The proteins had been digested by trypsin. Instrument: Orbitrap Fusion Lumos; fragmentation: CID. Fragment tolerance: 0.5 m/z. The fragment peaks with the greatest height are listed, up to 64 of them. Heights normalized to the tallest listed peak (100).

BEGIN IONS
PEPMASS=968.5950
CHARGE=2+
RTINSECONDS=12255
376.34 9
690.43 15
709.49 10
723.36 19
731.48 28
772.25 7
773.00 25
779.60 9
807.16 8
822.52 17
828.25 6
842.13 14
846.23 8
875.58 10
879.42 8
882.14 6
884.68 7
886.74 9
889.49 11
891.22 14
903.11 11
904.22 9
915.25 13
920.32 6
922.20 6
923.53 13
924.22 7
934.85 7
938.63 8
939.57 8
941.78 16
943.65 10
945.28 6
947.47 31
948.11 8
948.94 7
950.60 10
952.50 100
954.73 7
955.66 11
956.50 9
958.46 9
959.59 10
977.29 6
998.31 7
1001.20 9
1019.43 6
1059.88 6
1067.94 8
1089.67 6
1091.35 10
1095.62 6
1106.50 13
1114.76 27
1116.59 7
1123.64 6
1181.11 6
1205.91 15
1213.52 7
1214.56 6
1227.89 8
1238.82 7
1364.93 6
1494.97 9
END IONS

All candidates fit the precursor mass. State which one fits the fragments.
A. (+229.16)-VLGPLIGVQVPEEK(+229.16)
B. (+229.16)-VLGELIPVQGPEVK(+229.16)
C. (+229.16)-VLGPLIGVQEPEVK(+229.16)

A fits best.

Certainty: 0.99
Fragment ions: {"y1": 376.34, "b5": 709.49, "y4": 731.48, "b6": 822.52, "y6": 958.46, "precursor-H2O²⁺": 959.59, "b9-NH3": 1089.67, "y8": 1114.76, "b10": 1205.91, "y9": 1227.89, "y12": 1494.97}